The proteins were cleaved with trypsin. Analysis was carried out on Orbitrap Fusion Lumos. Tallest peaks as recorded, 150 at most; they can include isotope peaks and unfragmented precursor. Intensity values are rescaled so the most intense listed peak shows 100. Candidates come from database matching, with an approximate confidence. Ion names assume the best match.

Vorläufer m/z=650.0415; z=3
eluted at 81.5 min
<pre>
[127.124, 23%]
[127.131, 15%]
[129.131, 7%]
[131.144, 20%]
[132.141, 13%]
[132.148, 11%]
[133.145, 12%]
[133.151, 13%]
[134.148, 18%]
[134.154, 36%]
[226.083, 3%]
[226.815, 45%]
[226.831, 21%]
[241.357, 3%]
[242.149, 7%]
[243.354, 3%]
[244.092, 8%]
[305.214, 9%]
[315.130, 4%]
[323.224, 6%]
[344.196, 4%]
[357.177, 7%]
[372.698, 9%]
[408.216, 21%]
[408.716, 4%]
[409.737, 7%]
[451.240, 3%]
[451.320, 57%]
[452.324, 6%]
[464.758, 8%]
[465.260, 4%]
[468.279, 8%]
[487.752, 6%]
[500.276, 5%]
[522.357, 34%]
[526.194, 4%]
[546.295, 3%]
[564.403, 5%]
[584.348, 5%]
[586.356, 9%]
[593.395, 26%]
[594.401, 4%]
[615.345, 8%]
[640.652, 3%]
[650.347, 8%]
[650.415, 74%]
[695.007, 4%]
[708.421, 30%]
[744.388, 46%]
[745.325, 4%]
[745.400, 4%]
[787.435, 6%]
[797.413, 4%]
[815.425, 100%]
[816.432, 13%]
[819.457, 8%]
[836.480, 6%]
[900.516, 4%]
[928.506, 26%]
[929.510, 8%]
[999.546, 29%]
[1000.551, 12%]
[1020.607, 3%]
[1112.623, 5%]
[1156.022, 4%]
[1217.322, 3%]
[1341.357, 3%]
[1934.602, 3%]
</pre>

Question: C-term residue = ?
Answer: K, lysine.

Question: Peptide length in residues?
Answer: 12 amino acid residues.

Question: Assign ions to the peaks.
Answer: 451.32 is y1+, 522.36 is y2+, 593.40 is y3+, 708.42 is y4+, 836.48 is y5+, 1020.61 is y7+, 468.28 is b1+, 615.35 is b2+, 744.39 is b3+, 815.43 is b4+, 928.51 is b5+, 999.55 is b6+, 1112.62 is b7+, 819.46 is y5-NH3+, 409.74 is y5-H2O++, 797.41 is b4-H2O+, 787.44 is a4+, 900.52 is a5+, 242.15 is LQ internal, 244.09 is QD internal, 315.13 is QDA internal, 357.18 is LQD internal, 305.21 is intact tag, 127.12 is reporter ion, 127.13 is reporter ion, 129.13 is reporter ion, 131.14 is reporter ion, 132.14 is reporter ion, 132.15 is reporter ion, 133.15 is reporter ion, 133.15 is reporter ion, 134.15 is reporter ion, 134.15 is reporter ion, 452.32 is y1+ 13C, 594.40 is y3+ 13C, 816.43 is b4+ 13C, 929.51 is b5+ 13C, 1000.55 is b6+ 13C

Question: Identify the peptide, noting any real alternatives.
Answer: (tmtpro)-YFEAIALQDAAK(tmtpro) [near certain]

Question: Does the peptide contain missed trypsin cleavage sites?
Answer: Zero missed sites.

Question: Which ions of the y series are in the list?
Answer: y1, y2, y3, y4, y5 and y7.